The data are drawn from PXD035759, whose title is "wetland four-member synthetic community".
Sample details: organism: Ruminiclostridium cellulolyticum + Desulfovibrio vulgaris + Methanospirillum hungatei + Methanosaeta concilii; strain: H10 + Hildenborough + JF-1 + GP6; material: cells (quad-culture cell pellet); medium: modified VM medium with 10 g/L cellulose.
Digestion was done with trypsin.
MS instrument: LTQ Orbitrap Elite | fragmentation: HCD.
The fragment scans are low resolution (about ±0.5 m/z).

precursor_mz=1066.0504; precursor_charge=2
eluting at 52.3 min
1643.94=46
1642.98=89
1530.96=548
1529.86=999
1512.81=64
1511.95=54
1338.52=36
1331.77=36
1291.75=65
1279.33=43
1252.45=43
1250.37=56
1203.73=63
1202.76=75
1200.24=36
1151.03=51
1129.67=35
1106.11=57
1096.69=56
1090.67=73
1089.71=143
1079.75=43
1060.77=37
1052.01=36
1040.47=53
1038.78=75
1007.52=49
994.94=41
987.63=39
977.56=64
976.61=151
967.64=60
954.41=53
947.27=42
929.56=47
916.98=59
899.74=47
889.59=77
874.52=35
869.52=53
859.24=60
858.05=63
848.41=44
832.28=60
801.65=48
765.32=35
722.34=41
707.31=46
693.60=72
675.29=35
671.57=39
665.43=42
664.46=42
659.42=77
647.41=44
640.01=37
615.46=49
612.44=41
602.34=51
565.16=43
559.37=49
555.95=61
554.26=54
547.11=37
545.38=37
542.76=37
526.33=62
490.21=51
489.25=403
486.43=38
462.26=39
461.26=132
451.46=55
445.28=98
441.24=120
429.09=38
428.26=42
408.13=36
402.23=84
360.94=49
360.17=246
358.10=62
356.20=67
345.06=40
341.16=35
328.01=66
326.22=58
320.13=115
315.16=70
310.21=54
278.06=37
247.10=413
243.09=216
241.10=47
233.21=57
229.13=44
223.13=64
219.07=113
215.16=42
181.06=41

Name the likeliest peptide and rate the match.
#1 DMLEIPTEIISTETLGNVR - 99%

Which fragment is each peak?
219.07: a2; 229.13: b2-H2O; 247.10: b2; 360.17: b3; 428.26: y4-NH3; 445.28: y4; 461.26: a4; 489.25: b4; 490.21: b4 isotope; 545.38: y10++; 602.34: b5; 659.42: y6; 889.59: y8; 929.56: b8; 976.61: y9; 977.56: y9 isotope; 1089.71: y10; 1090.67: y10 isotope; 1202.76: y11; 1203.73: y11 isotope; 1331.77: y12; 1511.95: y14-H2O; 1512.81: y14-NH3; 1529.86: y14; 1530.96: y14 isotope; 1642.98: y15; 1643.94: y15 isotope

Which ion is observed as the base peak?
The ion y14 gives the peak at m/z 1529.86; it corresponds to the last 14 residues (PTEIISTETLGNVR), charge 1+.